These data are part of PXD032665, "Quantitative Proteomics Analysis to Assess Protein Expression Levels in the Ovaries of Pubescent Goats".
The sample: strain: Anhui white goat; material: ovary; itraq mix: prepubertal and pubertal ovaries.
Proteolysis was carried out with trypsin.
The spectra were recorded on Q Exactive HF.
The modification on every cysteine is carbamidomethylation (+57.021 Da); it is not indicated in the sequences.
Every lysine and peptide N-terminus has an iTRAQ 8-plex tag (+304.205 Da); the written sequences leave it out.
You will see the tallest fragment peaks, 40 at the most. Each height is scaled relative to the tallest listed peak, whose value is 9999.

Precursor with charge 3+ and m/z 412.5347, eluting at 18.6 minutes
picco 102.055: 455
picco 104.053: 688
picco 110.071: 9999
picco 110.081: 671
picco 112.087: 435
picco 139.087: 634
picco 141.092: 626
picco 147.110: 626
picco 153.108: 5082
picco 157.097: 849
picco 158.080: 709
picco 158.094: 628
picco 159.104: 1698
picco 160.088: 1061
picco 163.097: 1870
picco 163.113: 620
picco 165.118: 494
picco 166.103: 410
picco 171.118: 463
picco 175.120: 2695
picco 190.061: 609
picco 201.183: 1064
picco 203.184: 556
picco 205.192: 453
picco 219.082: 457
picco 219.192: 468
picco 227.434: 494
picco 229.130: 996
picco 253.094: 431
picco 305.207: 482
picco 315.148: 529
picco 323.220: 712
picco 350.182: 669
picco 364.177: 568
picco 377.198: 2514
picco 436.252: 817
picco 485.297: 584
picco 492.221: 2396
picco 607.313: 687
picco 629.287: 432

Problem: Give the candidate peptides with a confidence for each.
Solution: MGNHDMAR, 98%

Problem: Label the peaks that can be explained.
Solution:
104.053,M immonium
110.071,H immonium
112.087,R-NH3 immonium
158.094,y1-NH3
175.120,y1
229.130,y2-NH3
253.094,int(HD)
315.148,y5++
364.177,b4-NH3++
377.198,y3
436.252,b1
492.221,y4
607.313,b3
629.287,y5

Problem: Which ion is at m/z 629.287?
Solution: Assignment for m/z 629.287: y5, i.e. the last 5 residues (HDMAR), charge 1+.

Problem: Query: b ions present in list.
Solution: b1 and b3.

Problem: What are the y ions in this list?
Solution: y1, y3, y4 and y5.

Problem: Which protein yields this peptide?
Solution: Integrator complex subunit 7 (INTS7, A0A452FI80), residues 536 to 543; it is shared, with other genes numbering 1.